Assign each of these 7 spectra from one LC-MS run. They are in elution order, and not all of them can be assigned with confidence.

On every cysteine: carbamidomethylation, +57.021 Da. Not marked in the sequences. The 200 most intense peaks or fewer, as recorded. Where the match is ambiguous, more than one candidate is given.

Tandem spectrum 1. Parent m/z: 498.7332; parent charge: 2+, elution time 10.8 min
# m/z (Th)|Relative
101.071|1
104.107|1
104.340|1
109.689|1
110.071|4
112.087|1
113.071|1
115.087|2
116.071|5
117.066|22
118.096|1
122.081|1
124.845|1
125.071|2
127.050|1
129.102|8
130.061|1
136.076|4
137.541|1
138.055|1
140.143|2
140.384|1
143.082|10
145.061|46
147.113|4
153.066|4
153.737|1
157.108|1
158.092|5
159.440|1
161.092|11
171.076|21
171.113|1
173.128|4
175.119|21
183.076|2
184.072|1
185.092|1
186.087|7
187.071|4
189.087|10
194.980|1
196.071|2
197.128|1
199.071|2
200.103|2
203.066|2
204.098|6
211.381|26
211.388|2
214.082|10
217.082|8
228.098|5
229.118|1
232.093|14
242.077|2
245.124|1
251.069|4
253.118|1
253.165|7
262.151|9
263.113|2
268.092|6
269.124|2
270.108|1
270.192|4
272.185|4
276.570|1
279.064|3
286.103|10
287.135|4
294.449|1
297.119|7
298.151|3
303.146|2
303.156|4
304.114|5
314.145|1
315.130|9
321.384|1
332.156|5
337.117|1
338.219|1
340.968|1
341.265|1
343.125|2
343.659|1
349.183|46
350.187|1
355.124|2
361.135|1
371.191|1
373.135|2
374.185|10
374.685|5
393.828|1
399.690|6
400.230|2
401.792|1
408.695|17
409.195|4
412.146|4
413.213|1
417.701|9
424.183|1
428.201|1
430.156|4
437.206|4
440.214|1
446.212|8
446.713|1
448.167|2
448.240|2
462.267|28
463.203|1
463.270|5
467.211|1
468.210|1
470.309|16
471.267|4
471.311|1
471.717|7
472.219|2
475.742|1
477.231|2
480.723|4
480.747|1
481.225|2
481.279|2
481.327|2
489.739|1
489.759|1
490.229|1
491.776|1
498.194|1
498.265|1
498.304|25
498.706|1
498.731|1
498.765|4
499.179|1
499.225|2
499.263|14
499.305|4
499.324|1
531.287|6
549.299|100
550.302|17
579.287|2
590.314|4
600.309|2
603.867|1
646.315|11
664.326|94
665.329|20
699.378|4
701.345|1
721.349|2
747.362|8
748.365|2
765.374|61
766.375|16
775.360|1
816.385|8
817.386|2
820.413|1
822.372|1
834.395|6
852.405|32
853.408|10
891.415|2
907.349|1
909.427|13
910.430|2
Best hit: SGSTDSLSSR
Estimated probability: 75%
Other candidates: nothing close
Measured neutral mass: 995.452 Da
Matched peaks: y1 = 175.119; y2 = 262.151; y3 = 349.183; y4 = 462.267; y5 = 549.299; y6 = 664.326; y7 = 765.374; y8 = 852.405; y9 = 909.427; b2 = 145.061; b3 = 232.093; b5 = 448.167; y1-H2O = 157.108; y1-NH3 = 158.092; y2-NH3 = 245.124; y3-NH3 = 332.156; y5-H2O = 531.287; y6-H2O = 646.315; y7-H2O = 747.362; y7-H2O 2+ = 374.185; y8-H2O = 834.395; y8-H2O 2+ = 417.701; y9-H2O = 891.415; y9-H2O 2+ = 446.212; b2-H2O = 127.050; b3-H2O = 214.082; b4-H2O = 315.130; b5-H2O = 430.156; a2 = 117.066; a3 = 204.098; precursor 2+ = 498.731; ST-CO internal = 161.092; ST-H2O internal = 171.076; ST internal = 189.087; TD-H2O internal = 199.071; DS internal = 203.066; TD internal = 217.082; STD-H2O internal = 286.103; STD internal = 304.114; GSTD internal = 361.135; immonium R-NH3 = 112.087; y3 isotope = 350.187; y7-H2O 2+ isotope = 374.685; y9-H2O 2+ isotope = 446.713; y4 isotope = 463.270; y5 isotope = 550.302; y6 isotope = 665.329; y7-H2O isotope = 748.365; y7 isotope = 766.375; y8 isotope = 853.408; y9 isotope = 910.430

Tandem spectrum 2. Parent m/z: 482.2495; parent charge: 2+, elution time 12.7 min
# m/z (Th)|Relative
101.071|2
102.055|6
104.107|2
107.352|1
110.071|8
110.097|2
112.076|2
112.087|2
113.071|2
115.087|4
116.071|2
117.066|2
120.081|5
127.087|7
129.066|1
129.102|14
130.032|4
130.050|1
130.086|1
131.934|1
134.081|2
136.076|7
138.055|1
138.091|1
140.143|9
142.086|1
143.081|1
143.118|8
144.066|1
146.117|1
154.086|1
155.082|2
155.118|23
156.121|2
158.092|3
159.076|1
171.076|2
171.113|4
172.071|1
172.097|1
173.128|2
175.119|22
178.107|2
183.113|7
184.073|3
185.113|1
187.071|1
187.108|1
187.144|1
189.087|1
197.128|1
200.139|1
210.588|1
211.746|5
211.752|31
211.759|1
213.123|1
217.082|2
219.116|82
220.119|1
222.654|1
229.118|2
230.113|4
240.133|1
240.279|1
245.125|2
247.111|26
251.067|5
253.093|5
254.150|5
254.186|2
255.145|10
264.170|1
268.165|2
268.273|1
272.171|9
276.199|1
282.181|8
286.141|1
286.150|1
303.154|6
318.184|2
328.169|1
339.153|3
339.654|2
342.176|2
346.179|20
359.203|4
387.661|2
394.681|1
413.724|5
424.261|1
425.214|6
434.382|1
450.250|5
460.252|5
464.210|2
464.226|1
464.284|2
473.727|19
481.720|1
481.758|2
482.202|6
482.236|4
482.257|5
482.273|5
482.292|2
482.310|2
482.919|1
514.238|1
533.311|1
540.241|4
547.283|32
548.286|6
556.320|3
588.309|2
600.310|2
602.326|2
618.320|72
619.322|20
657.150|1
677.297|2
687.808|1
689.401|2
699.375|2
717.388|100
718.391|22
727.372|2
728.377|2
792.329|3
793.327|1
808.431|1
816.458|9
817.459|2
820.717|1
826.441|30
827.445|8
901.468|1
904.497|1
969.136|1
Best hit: M[+15.9949]VVASTSPR
Estimated probability: 75%
Other candidates: nothing close
Measured neutral mass: 962.484 Da
Matched peaks: y1 = 175.119; y2 = 272.171; y3 = 359.203; y4 = 460.252; y5 = 547.283; y6 = 618.320; y7 = 717.388; y8 = 816.458; b2 = 247.111; b3 = 346.179; y1-NH3 = 158.092; y2-NH3 = 255.145; y3-NH3 = 342.176; y6-H2O = 600.310; y7-H2O = 699.375; b2-CH4SO = 183.113; b3-CH4SO = 282.181; b3-H2O = 328.169; a2 = 219.116; a3 = 318.184; precursor-CH4SO 2+ = 450.250; VA-CO internal = 143.118; AS internal = 159.076; ST-H2O internal = 171.076; VA internal = 171.113; ST internal = 189.087; TSP internal = 286.141; immonium R-NH3 = 112.087; a2 isotope = 220.119; y5 isotope = 548.286; y6 isotope = 619.322; y7 isotope = 718.391; y8 isotope = 817.459

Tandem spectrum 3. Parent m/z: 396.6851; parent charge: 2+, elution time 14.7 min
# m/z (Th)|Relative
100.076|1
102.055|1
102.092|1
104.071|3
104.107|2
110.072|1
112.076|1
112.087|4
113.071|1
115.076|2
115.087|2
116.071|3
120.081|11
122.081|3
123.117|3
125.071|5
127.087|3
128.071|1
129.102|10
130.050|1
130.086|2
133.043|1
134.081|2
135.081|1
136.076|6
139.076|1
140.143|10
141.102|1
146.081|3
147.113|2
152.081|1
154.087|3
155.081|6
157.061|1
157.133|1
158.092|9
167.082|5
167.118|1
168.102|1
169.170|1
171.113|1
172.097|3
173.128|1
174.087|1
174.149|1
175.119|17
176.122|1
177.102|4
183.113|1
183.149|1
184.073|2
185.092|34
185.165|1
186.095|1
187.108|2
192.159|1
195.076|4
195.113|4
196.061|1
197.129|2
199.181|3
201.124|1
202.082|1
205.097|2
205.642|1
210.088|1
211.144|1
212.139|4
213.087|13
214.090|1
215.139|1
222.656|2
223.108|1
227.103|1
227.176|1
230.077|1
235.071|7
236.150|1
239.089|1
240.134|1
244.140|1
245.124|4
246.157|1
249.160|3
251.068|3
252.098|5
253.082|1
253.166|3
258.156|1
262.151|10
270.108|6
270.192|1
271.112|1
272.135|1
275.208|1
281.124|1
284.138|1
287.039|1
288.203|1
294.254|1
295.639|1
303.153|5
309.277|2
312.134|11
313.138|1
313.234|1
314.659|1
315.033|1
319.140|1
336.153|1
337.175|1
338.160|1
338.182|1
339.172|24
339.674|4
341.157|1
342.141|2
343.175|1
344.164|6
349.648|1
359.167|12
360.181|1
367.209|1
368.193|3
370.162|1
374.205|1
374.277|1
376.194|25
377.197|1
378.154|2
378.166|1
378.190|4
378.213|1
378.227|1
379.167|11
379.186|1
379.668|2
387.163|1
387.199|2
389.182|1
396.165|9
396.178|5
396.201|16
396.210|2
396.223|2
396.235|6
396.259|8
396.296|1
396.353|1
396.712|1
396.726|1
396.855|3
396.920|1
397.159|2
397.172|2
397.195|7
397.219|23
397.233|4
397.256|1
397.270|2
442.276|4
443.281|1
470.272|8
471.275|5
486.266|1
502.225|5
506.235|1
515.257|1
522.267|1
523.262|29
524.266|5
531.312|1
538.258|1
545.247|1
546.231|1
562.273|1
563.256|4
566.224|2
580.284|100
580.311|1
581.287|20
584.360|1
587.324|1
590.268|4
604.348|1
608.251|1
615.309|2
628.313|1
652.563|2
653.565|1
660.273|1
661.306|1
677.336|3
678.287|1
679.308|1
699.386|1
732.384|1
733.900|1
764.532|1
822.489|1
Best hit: DPGFNSR
Estimated probability: 99%
Other candidates: nothing close
Source protein: Vitellogenin-2 (VTG2, P02845)
Position in protein: 21-27
Measured neutral mass: 791.356 Da
Matched peaks: y1 = 175.119; y2 = 262.151; y3 = 376.194; y4 = 523.262; y5 = 580.284; y6 = 677.336; y6 2+ = 339.172; b2 = 213.087; b3 = 270.108; y1-NH3 = 158.092; y2-H2O = 244.140; y2-NH3 = 245.124; y3-NH3 = 359.167; y4-NH3 = 506.235; y5-H2O = 562.273; y5-NH3 = 563.256; b2-H2O = 195.076; b3-H2O = 252.098; a2 = 185.092; PG-CO internal = 127.087; PG internal = 155.081; NS-CO internal = 174.087; GF-CO internal = 177.102; NS-H2O internal = 184.073; NS internal = 202.082; GF internal = 205.097; GFN internal = 319.140; immonium R-NH3 = 112.087; immonium F = 120.081; y1 isotope = 176.122; a2 isotope = 186.095; b2 isotope = 214.090; b3 isotope = 271.112; y6 2+ isotope = 339.674; y3 isotope = 377.197; y4 isotope = 524.266; y5 isotope = 581.287

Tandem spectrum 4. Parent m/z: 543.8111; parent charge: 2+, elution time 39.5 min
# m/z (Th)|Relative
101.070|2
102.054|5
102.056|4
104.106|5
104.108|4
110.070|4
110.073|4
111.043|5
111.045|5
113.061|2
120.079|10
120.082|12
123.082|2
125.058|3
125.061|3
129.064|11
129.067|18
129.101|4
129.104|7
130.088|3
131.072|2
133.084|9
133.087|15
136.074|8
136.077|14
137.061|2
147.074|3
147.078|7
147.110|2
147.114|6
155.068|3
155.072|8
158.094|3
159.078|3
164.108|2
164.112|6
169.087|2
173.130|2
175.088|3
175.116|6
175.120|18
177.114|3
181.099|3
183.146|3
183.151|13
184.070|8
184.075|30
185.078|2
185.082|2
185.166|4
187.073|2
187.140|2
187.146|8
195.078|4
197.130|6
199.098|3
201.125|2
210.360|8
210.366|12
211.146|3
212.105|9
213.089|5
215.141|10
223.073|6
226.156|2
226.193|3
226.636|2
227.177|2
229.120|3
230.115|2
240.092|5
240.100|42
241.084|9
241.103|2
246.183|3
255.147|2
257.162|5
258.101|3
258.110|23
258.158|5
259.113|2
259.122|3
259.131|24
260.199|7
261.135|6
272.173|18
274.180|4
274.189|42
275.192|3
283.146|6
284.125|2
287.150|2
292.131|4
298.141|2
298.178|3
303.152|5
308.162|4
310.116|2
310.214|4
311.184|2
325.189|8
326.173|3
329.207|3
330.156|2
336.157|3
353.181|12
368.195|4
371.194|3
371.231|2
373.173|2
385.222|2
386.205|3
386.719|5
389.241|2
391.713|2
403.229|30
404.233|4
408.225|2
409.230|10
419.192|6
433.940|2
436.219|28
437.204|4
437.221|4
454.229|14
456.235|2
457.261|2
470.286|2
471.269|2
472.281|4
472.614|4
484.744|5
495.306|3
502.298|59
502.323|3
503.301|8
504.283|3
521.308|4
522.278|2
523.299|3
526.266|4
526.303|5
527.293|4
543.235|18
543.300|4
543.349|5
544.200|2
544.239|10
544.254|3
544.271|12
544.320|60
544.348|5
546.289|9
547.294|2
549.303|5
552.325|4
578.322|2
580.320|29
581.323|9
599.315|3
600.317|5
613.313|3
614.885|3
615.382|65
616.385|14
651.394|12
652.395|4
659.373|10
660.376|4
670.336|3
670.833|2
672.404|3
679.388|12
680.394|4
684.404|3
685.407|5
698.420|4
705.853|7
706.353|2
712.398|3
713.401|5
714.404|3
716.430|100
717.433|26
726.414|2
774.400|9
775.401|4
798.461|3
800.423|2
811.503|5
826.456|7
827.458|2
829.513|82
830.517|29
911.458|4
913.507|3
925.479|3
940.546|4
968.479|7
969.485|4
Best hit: Q[+0.9840]QLTLVEVR
Estimated probability: 95%
Other candidates: nothing close
Measured neutral mass: 1085.608 Da
Matched peaks: y1 = 175.120; y2 = 274.189; y3 = 403.229; y4 = 502.298; y5 = 615.382; y6 = 716.430; y7 = 829.513; b2 = 258.110; b3 = 371.194; y1-NH3 = 158.094; y2-NH3 = 257.162; y3-H2O = 385.222; y3-NH3 = 386.205; y6-H2O = 698.420; y7-H2O = 811.503; y8-NH3 = 940.546; y8-H2O 2+ = 470.286; b2-H2O = 240.100; b2-NH3 = 241.084; b3-H2O = 353.181; b4-H2O = 454.229; a1 = 102.054; a2 = 230.115; LT-CO internal = 187.146; LT-H2O internal = 197.130; VE-CO internal = 201.125; LT internal = 215.141; VE internal = 229.120; immonium Q = 101.070; b2-H2O isotope = 241.103; b2 isotope = 259.113; y2 isotope = 275.192; y3 isotope = 404.233; y4 isotope = 503.301; y5 isotope = 616.385; y6 isotope = 717.433; y7 isotope = 830.517

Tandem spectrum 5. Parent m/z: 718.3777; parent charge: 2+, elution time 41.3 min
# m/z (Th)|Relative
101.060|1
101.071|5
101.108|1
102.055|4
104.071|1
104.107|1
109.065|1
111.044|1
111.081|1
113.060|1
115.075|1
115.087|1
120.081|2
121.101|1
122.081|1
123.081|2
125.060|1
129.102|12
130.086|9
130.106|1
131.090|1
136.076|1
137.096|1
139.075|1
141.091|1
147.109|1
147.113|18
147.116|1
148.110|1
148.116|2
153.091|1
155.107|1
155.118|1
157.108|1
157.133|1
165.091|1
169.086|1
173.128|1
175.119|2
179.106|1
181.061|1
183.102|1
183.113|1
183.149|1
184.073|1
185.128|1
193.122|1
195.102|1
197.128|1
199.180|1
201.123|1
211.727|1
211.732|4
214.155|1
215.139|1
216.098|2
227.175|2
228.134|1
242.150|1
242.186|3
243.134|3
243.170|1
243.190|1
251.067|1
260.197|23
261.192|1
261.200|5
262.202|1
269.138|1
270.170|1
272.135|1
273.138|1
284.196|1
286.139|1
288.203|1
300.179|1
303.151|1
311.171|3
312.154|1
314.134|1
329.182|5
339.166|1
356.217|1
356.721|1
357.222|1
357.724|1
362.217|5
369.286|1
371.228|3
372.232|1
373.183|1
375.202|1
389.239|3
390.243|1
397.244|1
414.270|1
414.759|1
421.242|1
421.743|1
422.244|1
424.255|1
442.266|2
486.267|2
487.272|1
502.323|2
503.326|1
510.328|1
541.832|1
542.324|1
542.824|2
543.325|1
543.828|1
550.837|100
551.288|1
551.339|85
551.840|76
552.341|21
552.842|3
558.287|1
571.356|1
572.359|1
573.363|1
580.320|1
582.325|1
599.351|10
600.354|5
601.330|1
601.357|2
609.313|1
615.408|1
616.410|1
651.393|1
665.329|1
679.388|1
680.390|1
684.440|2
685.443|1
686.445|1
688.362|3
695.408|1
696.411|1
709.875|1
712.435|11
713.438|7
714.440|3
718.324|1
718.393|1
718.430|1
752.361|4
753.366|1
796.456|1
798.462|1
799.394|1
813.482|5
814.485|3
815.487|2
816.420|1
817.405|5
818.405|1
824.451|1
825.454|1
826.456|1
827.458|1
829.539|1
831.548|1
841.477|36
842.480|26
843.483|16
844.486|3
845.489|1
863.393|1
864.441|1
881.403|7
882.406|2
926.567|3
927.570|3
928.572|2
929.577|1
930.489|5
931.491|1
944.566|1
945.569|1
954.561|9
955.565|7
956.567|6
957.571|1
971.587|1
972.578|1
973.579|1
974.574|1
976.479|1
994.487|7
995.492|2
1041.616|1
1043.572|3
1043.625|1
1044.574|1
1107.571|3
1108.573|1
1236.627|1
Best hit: LSQLLESTM[+15.9949]Q[+0.9840]IR
Estimated probability: 75%
Other candidates: nothing close
Measured neutral mass: 1434.741 Da
Matched peaks: y1 = 175.119; y2 = 288.203; y5 = 665.329; y6 = 752.361; y7 = 881.403; y8 = 994.487; y9 = 1107.571; b2 = 201.123; b3 = 329.182; b4 = 442.266; y1-H2O = 157.108; y5-CH4SO = 601.330; y6-CH4SO = 688.362; y7-CH4SO = 817.405; y7-H2O = 863.393; y8-CH4SO = 930.489; y8-H2O = 976.479; y9-CH4SO = 1043.572; y10-H2O 2+ = 609.313; b2-H2O = 183.113; b3-H2O = 311.171; b3-NH3 = 312.154; b4-H2O = 424.255; a2 = 173.128; a4 = 414.270; immonium Q = 101.071; immonium E = 102.055; y6 isotope = 753.366; y7-CH4SO isotope = 818.405; y7 isotope = 882.406; y8-CH4SO isotope = 931.491; y8 isotope = 995.492; y9-CH4SO isotope = 1044.574; y9 isotope = 1108.573

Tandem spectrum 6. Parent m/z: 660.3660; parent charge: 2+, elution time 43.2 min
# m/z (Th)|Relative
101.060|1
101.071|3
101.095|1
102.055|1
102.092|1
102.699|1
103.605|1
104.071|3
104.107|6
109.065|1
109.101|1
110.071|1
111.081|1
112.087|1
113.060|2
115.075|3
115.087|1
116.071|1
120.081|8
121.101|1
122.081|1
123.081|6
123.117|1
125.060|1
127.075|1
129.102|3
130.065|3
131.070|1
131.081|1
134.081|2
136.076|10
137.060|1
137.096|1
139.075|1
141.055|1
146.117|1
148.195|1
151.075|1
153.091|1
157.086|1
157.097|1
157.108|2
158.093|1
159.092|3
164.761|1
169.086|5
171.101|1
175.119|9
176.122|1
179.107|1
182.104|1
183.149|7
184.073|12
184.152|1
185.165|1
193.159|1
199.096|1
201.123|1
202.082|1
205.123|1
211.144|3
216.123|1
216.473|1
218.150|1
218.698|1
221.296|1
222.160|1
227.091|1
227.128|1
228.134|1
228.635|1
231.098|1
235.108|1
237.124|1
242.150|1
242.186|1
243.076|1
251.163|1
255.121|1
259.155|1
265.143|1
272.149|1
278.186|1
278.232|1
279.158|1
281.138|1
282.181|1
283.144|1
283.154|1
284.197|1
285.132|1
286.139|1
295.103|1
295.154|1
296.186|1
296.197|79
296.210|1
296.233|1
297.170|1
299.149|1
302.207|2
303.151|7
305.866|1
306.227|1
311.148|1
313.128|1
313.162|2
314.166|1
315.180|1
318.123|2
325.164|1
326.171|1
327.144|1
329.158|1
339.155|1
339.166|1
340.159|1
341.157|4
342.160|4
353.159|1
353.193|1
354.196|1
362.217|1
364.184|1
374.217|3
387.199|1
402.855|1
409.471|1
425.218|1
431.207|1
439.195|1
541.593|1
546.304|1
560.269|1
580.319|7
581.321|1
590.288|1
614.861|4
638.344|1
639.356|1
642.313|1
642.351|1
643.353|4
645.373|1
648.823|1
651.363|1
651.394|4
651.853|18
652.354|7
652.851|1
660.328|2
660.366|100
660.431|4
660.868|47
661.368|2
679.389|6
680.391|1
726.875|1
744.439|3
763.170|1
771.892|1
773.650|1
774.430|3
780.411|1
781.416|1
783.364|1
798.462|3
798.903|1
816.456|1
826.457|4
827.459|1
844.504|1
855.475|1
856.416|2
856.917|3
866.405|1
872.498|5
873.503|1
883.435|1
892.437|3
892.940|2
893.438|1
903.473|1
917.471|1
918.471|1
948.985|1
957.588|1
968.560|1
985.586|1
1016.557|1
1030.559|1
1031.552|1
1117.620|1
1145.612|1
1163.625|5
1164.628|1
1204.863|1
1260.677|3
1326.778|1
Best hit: RFLEVVQLCR
Estimated probability: 99%
Other candidates: nothing close
Measured neutral mass: 1318.717 Da
Matched peaks: y1 = 175.119; y6 = 774.430; y7 = 903.473; y8 = 1016.557; y9 = 1163.625; b4 = 546.304; b5 = 645.373; b6 = 744.439; b7 = 872.498; b8 = 985.586; b9 = 1145.612; y1-H2O = 157.108; y1-NH3 = 158.093; y2-NH3 = 318.123; y3-NH3 = 431.207; b7-NH3 = 855.475; b8-NH3 = 968.560; a7 = 844.504; a8 = 957.588; a9 = 1117.620; precursor-H2O 2+ = 651.363; precursor-NH3 2+ = 651.853; precursor 2+ = 660.366; immonium Q = 101.071; immonium E = 102.055; immonium R-NH3 = 112.087; immonium F = 120.081; y1 isotope = 176.122; precursor-NH3 2+ isotope = 652.354; precursor-NH3 2+ 2nd isotope = 652.851; precursor 2+ isotope = 660.868; precursor 2+ 2nd isotope = 661.368; b7 isotope = 873.503; y9 isotope = 1164.628

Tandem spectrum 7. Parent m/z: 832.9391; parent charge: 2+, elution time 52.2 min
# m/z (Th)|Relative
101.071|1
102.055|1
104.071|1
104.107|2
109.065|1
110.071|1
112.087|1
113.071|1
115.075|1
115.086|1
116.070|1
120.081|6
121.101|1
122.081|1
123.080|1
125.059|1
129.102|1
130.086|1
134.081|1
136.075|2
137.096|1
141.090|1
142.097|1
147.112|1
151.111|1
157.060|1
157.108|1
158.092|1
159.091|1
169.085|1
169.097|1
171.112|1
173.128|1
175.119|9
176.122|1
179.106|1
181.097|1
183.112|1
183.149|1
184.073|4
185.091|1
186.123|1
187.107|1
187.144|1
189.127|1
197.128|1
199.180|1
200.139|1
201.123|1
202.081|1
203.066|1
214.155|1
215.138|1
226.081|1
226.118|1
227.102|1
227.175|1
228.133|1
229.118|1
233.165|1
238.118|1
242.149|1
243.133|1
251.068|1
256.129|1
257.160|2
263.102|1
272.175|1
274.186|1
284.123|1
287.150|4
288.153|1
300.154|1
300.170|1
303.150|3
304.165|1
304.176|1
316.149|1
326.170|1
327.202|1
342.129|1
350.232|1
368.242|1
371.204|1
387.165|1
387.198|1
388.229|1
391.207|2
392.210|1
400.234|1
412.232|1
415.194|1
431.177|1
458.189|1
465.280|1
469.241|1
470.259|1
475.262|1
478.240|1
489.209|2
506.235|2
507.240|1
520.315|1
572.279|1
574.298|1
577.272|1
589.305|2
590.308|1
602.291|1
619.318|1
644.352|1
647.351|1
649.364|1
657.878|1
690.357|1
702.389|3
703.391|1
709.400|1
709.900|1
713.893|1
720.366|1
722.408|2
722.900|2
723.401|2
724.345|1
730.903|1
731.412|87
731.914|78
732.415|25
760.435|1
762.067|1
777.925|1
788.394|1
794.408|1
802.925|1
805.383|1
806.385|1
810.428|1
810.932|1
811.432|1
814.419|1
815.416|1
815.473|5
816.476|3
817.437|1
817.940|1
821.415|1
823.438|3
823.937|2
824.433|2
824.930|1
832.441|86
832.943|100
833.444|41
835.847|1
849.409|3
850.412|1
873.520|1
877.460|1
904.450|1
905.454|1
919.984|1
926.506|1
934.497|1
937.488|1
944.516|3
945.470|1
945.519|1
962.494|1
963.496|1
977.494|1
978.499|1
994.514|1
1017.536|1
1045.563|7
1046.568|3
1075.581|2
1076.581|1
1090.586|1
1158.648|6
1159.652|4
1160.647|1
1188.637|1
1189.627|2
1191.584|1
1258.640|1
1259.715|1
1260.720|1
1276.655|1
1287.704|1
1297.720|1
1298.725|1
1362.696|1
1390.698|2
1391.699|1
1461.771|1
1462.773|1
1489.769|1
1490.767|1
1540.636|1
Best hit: SDFRLTELLNSNVR with an M+1 precursor
Estimated probability: 99%
Other candidates: nothing close
Source protein: Vitellogenin-1 (VTG1, P87498)
Position in protein: 827-840
Measured neutral mass: 1663.864 Da (M+1 peak)
Matched peaks: y1 = 175.119; y2 = 274.186; y3 = 388.229; y4 = 475.262; y5 = 589.305; y6 = 702.389; y7 = 815.473; y8 = 944.516; y9 = 1045.563; y10 = 1158.648; y11 2+ = 657.878; y12 2+ = 731.412; b2 = 203.066; b4 = 506.235; b5 = 619.318; b6 = 720.366; b7 = 849.409; b8 = 962.494; b9 = 1075.581; b10 = 1189.627; b11 = 1276.655; b12 = 1390.698; b13 = 1489.769; y1-H2O = 157.108; y1-NH3 = 158.092; y2-NH3 = 257.160; y3-NH3 = 371.204; y5-NH3 = 572.279; y8-H2O = 926.506; y11-NH3 = 1297.720; y11-NH3 2+ = 649.364; y12-H2O 2+ = 722.408; y12-NH3 2+ = 722.900; b4-NH3 = 489.209; b5-NH3 = 602.291; b8-NH3 = 945.470; b11-H2O = 1258.640; a4 = 478.240; a7 = 821.415; a8 = 934.497; a12 = 1362.696; a13 = 1461.771; precursor-H2O 2+ = 823.438; precursor 2+ = 832.441; NS-H2O internal = 184.073; LT-CO internal = 187.144; LT-H2O internal = 197.128; LL-CO internal = 199.180; LN-CO internal = 200.139; NS internal = 202.081; LT internal = 215.138; LL internal = 227.175; LN internal = 228.133; EL internal = 243.133; DF internal = 263.102; FR internal = 304.176; NSNV internal = 415.194; ELLN internal = 470.259; immonium E = 102.055; immonium R-NH3 = 112.087; immonium F = 120.081; y1 isotope = 176.122; b4 isotope = 507.240; y5 isotope = 590.308; y6 isotope = 703.391; y12-NH3 2+ isotope = 723.401; y12 2+ isotope = 731.914; y12 2+ 2nd isotope = 732.415; y7 isotope = 816.476; precursor-H2O 2+ isotope = 823.937; precursor-H2O 2+ 2nd isotope = 824.433; precursor-H2O 2+ 3rd isotope = 824.930; precursor 2+ isotope = 832.943; precursor 2+ 2nd isotope = 833.444; b7 isotope = 850.412; y8 isotope = 945.519; b8 isotope = 963.496; y9 isotope = 1046.568; b9 isotope = 1076.581; y10 isotope = 1159.652; y10 2nd isotope = 1160.647; y11-NH3 isotope = 1298.725; b12 isotope = 1391.699; a13 isotope = 1462.773; b13 isotope = 1490.767

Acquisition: Recorded for this sample: material: paint reconstruction (mock-up). Digestion: trypsin. Fragmentation mode: HCD.